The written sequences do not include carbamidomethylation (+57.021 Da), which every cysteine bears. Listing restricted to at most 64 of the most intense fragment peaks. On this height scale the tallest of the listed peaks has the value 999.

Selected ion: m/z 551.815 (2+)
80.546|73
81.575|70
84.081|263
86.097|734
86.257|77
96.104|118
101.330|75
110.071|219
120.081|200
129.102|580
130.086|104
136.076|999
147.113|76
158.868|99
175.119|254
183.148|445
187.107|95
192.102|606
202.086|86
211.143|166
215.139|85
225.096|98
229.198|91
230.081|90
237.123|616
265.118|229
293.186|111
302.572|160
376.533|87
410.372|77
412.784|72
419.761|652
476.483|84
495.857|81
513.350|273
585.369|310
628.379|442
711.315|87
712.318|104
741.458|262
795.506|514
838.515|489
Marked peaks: 147.113 [y1 +K], 513.350 [y4 +LRP], 628.379 [y5 +D], 741.458 [y6 +L], 838.515 [y7 +P], 419.761 [y7++], 265.118 [b2 +YT], 129.102 [y1-H2O], 130.086 [y1-NH3], 237.123 [a2], 183.148 [internal PL-CO], 211.143 [internal PL], 84.081 [immonium K-NH3], 86.097 [immonium L/I], 136.076 [immonium Y]
Best hit: YTPLDLRPK (prob. 0.98)
Calculated mass: 1101.6182 Da
Share of listed intensity explained: 61%
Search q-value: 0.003
Protein's organism: Aspergillus brasiliensis
Precursor neutral mass: 1101.615 Da
Order not shown by the fragments: Y1-T2, L6-P8

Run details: The sample comes from Aspergillus brasiliensis CBS 101740. Sample details: strain: CBS 101740; material: conidia; treatment: pulsed light; dose: 1.24 J/cm2. The protease here was trypsin. The instrument in this experiment was Q Exactive HF.